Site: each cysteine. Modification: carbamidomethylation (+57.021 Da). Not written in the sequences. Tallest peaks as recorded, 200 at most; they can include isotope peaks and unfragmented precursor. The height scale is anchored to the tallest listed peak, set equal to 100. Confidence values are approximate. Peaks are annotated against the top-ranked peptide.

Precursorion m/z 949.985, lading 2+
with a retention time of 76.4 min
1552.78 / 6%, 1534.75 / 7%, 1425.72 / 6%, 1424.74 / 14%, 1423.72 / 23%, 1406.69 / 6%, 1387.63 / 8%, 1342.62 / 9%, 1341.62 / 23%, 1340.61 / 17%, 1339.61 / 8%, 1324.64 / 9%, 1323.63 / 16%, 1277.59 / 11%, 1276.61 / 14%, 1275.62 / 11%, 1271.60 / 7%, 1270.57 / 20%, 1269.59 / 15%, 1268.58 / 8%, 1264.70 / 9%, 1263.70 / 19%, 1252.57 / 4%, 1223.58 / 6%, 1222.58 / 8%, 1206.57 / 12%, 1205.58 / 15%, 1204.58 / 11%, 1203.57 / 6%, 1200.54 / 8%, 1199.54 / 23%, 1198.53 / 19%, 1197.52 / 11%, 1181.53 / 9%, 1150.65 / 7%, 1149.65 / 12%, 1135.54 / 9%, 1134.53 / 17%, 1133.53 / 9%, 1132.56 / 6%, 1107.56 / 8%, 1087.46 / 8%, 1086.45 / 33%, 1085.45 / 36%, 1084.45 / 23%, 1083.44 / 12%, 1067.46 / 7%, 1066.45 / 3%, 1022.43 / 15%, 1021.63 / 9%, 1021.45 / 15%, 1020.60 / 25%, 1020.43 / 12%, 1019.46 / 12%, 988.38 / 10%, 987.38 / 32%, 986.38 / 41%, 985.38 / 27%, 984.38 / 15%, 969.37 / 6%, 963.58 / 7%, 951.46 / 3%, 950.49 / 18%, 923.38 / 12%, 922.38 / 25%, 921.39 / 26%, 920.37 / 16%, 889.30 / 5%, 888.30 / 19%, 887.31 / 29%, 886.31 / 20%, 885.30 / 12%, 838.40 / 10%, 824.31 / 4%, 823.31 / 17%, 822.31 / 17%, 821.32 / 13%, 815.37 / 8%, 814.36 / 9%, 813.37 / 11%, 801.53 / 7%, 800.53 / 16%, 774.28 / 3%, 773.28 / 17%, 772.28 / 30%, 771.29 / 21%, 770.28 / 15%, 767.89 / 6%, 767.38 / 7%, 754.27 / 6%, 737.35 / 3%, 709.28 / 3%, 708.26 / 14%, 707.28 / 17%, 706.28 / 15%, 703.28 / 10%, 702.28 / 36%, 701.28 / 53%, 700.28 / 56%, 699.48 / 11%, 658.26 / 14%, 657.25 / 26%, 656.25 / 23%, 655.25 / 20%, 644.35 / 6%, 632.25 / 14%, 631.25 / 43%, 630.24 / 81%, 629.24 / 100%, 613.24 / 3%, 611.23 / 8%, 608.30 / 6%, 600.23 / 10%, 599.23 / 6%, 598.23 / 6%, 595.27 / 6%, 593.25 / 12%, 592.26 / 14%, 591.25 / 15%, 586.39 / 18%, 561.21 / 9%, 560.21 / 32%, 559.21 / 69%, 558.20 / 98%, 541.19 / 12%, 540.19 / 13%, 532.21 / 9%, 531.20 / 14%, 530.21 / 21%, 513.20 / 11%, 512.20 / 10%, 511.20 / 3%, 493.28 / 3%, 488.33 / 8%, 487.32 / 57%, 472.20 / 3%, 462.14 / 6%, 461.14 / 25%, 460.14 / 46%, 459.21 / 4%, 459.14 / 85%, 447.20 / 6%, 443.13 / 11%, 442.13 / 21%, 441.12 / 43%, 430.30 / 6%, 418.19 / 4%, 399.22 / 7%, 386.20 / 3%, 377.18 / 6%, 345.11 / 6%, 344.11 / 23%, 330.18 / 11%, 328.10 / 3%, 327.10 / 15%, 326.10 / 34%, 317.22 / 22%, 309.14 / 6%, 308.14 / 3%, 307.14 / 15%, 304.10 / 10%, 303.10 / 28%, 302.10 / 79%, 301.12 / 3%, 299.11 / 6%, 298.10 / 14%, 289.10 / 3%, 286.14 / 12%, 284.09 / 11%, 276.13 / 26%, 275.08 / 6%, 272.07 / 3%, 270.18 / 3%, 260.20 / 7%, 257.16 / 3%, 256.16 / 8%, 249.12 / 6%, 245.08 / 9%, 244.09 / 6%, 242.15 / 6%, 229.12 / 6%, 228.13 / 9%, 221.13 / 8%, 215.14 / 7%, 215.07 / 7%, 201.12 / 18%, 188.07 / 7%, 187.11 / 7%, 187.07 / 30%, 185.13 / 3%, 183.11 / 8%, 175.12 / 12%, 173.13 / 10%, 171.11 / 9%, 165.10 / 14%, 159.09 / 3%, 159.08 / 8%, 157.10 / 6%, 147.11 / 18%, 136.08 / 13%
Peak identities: 147.11 y1 | 260.20 y2 | 317.22 y3 | 430.30 y4 | 487.32 y5 | 586.39 y6 | 699.48 y7 | 800.53 y8 | 963.58 y9 | 1020.60 y10 | 1149.65 y11 | 1263.70 y12 | 1423.72 y13 | 201.12 b2 | 1406.69 y13-NH3 | 1534.75 y14-NH3 | 767.38 y14-H2O++ | 183.11 b2-H2O | 330.18 b3-H2O | 173.13 a2 | 136.08 immonium Y | 488.33 y5 iso1 | 767.89 y14-H2O++ iso1 | 801.53 y8 iso1 | 1424.74 y13 iso1
Best match: VTFQCNEGYTLVGLGLK 0.90
Modified residues: only the fixed ones; Elemental formula: C85H135N21O26S; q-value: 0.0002; Protein: Sushi, von Willebrand factor type A, EGF and pentraxin domain-containing protein 1 (DPMN_082738, A0A9D3Y9T2); Residues whose order the peaks leave open: V1-T2, F3-Q4
Looks chimeric with: IGVELTDSNYVLLCM(ox)R, charge 2, m/z 949.97; its peaks: 171.11 b2 | 175.12 y1 | 270.18 b3 | 399.22 b4 | 595.27 y4 | 1387.63 y11

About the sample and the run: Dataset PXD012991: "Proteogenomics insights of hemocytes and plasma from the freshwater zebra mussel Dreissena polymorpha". Species: Dreissena polymorpha. The digest was prepared with trypsin. Instrument used: Q Exactive.